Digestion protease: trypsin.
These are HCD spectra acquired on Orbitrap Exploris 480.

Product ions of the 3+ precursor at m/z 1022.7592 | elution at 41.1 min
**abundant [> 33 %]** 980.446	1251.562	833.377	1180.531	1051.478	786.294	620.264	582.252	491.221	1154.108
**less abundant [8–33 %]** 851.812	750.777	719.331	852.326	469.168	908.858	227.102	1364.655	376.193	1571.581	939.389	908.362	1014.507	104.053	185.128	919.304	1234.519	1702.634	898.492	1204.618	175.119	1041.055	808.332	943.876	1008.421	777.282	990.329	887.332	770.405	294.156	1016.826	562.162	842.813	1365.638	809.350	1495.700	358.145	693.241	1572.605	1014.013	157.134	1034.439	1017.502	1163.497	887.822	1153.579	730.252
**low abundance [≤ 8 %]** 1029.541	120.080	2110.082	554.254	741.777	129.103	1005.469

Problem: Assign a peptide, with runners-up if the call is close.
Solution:
1. SDHELPEMSDDEDAMLAEAFNVEDNSR (99%)

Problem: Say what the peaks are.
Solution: 175.119 is y1 +R; 376.193 is y3 +NS; 491.221 is y4 +D; 620.264 is y5 +E; 719.331 is y6 +V; 833.377 is y7 +N; 980.446 is y8 +F; 1051.478 is y9 +A; 1180.531 is y10 +E; 1251.562 is y11 +A; 1364.655 is y12 +L; 1495.700 is y13 +M; 469.168 is b4; 582.252 is b5 +L; 939.389 is b8 +PEM; 750.777 is b13(2+); 1571.581 is b14 +A; 786.294 is b14(2+); 1702.634 is b15 +M; 851.812 is b15(2+); 908.362 is b16(2+) +L; 943.876 is b17(2+) +A; 1163.497 is y10-17; 1008.421 is b9-18; 741.777 is b13-18(2+); 777.282 is b14-18(2+); 842.813 is b15-18(2+); 554.254 is a5; 157.134 is int(LA-28); 185.128 is int(LA); 227.102 is int(PE); 358.145 is int(PEM); 104.053 is imm M; 120.080 is imm F; 908.858 is b16(2+) isotope

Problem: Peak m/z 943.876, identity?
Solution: It is b17(2+) at m/z 943.876: the first 17 residues (SDHELPEMSDDEDAMLA), charge 2+.

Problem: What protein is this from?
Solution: Ferredoxin (Celly_0878, F0RD23, Cellulophaga lytica), residues 61 to 87.

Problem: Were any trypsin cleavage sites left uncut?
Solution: Zero.